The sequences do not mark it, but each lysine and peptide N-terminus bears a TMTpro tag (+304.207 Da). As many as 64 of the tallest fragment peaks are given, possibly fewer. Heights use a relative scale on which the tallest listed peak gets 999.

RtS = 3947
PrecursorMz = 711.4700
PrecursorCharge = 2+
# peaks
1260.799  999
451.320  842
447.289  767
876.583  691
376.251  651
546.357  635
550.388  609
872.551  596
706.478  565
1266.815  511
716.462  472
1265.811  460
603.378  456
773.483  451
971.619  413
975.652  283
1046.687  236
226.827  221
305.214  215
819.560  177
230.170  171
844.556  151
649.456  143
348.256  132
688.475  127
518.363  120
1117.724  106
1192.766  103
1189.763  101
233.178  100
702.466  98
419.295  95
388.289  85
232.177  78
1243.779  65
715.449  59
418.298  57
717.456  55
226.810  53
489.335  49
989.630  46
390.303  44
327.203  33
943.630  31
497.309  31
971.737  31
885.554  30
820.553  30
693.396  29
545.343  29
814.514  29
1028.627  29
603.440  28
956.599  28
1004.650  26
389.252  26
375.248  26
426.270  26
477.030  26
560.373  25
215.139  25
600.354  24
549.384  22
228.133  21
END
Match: AAVGLGVVK
Reliability: very strong
Competing matches: n/a
Modified residues: only the fixed ones
Theoretical neutral mass: 1420.9263 Da
Precursor mass error: -0.6 ppm
Explained intensity: 69%
Bond coverage: 8 of 8
From protein: Acriflavin resistance protein (acrF, Q6MPG6)
Residues: 282-290
Observed mass: 1420.925 Da
Assigned peaks:
y1 451.320
y2 550.388
y3 649.456
y4 706.478
y5 819.560
y6 876.583
y7 975.652
y8 1046.687
b1 376.251
b2 447.289
b3 546.357
b4 603.378
b5 716.462
b6 773.483
b7 872.551
b8 971.619
a1 348.256
a2 419.295
a3 518.363
a7 844.556
a8 943.630
parent-18^2 702.466
internal AVG 228.133
internal VGLG 327.203
tag ion 305.214

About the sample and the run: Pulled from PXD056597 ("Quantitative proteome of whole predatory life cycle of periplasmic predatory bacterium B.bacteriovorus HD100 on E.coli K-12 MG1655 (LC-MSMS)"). Species of origin: Bdellovibrio bacteriovorus HD100. Sample conditions: strain: HD100 and K-12 MG1655; material: cell pellet; genotype: wild type; medium: Ca/HEPES buffer. Proteins were proteolysed with trypsin. MS instrument: Orbitrap Fusion Lumos.